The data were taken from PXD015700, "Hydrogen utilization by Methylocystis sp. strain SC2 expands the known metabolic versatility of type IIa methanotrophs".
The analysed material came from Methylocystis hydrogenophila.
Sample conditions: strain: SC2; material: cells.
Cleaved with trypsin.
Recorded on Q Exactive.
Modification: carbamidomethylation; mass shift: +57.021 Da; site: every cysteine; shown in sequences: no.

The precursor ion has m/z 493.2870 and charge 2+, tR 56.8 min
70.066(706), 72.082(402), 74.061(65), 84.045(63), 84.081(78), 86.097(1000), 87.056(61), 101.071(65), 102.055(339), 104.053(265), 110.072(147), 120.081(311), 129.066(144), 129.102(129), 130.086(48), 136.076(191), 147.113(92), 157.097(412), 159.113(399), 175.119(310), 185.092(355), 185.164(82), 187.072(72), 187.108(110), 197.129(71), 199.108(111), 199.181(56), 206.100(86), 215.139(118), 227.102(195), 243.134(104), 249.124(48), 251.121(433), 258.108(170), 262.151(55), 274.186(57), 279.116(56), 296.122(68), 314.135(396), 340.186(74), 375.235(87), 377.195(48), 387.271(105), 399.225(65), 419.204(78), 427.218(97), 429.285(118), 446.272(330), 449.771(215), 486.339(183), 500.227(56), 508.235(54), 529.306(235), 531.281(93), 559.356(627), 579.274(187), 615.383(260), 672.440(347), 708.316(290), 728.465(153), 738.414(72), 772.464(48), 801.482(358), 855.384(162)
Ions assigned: [(175.119, "y1+ +R"), (274.186, "y2+ +V"), (387.271, "y3+ +I"), (486.339, "y4+ +V"), (615.383, "y5+ +E"), (728.465, "y6+ +L"), (129.066, "b2+ +AG"), (258.108, "b3+ +E"), (101.071, "a2+"), (72.082, "V immonium"), (84.045, "E-H2O immonium"), (86.097, "L/I immonium"), (102.055, "E immonium")]
Top candidate: AGELEVIVR
Confidence: secure
Molecular formula: C43H76N12O14
Bonds covered: 7 of 8
Measured neutral mass: 984.559 Da